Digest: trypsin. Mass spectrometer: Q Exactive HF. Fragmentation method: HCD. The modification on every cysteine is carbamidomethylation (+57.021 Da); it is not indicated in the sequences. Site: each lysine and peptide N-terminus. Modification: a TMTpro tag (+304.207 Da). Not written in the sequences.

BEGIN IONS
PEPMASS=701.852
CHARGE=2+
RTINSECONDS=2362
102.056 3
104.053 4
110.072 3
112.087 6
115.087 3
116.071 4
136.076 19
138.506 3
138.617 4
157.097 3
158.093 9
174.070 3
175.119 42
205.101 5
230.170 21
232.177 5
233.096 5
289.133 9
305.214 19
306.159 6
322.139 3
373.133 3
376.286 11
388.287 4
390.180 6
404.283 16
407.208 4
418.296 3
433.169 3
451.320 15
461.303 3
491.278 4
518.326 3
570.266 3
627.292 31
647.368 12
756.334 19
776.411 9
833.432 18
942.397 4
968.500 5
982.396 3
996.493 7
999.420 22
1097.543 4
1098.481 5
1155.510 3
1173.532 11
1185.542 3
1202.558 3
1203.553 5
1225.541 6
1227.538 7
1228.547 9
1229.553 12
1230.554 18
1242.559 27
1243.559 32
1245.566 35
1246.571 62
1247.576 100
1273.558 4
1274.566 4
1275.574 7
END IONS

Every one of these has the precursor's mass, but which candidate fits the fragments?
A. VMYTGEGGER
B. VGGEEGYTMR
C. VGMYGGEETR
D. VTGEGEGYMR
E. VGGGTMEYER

Answer: B

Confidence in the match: 99%
What each peak is: imm(E) (102.056), imm(M) (104.053), imm(R-NH3) (112.087), imm(Y) (136.076), y1-NH3 (158.093), y1 (175.119), y2-NH3 (289.133), whole tag (305.214), y2 (306.159), int(GYT) (322.139), int(GGEE) (373.133), a1 (376.286), y3-NH3 (390.180), b1 (404.283), y3 (407.208), b2 (461.303), b3 (518.326), y4 (570.266), y5 (627.292), b4 (647.368), y6 (756.334), b5 (776.411), b6 (833.432), y8 (942.397), a7 (968.500), y9-NH3 (982.396), b7 (996.493), y9 (999.420), b8 (1097.543)